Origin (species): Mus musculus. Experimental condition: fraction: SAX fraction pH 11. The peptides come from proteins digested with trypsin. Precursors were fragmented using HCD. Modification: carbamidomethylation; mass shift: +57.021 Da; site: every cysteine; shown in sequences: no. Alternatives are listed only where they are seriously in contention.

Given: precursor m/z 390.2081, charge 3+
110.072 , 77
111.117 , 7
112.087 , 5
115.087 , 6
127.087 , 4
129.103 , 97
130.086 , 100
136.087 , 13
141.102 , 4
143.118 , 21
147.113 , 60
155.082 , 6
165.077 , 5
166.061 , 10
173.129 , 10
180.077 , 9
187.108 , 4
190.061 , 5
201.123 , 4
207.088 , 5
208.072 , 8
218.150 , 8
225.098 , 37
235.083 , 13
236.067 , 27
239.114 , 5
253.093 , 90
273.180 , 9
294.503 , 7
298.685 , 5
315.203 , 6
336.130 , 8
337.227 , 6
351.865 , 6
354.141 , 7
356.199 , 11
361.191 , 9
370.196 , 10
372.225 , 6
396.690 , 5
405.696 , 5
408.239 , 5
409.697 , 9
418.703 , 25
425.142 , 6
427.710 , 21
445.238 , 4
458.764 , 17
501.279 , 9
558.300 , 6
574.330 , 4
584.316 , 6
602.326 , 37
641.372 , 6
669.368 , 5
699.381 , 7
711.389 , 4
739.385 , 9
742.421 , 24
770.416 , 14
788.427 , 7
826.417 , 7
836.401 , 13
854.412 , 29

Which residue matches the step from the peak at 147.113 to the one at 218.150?
The difference is 71.037, which corresponds to alanine (A), residue mass 71.037.

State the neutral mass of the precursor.
By the relation M = (m/z − 1.00728) × 3, M is 1167.602 Da.

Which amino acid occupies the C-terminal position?
K, lysine.

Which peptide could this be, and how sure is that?
DHTVRSTGPAK
Probability correct: 99%

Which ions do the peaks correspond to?
| m/z | ion |
|---|---|
| 130.086 | y(1)-NH3 |
| 129.103 | y(1)-H2O |
| 253.093 | b(2) |
| 110.072 | imm(H) |
| 147.113 | y(1) |
| 225.098 | a(2) |
| 854.412 | b(8) |
| 418.703 | b(8)-H2O++ |
| 427.710 | b(8)++ |
| 458.764 | y(9)++ |
| 836.401 | b(8)-H2O |
| 235.083 | b(2)-H2O |
| 218.150 | y(2) |
| 336.130 | b(3)-H2O |
| 826.417 | a(8) |
| 354.141 | b(3) |
| 699.381 | y(7)-NH3 |
| 372.225 | y(4) |
| 351.865 | y(10)+++ |
| 155.082 | GP internal |
| 315.203 | y(3) |
| 112.087 | imm(R-NH3) |
| 239.114 | HT internal |
| 408.239 | y(8)++ |
| 127.087 | GP-CO internal |
| 201.123 | y(2)-NH3 |